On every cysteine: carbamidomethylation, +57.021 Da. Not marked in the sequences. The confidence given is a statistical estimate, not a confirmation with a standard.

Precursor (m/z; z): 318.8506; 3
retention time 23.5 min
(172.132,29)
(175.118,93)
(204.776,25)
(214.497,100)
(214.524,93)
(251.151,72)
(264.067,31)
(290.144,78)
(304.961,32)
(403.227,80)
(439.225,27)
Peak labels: y1 +R (175.118), y2 +D (290.144), y3 +L (403.227), b2 +LH (251.151), b4 +TS (439.225)
Hits:
1) LHTSLLDR: near certain
Chemical formula: C41H71N13O13
Calculated monoisotopic mass: 953.5294 Da
Precursor error: +0.6 ppm
Explained intensity: 53%
Cleavages seen: 5 of 7
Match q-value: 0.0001
Protein match: Probable diacyglycerol O-acyltransferase tgs2 (tgs2, P9WKC7)

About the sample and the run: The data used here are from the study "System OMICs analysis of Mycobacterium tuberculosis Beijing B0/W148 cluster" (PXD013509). Sample source (organism): Mycobacterium tuberculosis. The sample: material: cells; medium: Middlebrook 7H9 with OADC; extract: whole-cell lysate, in-gel trypsin digest. The protein sample was treated with trypsin for digestion. Measurements were performed with Q Exactive as the instrument.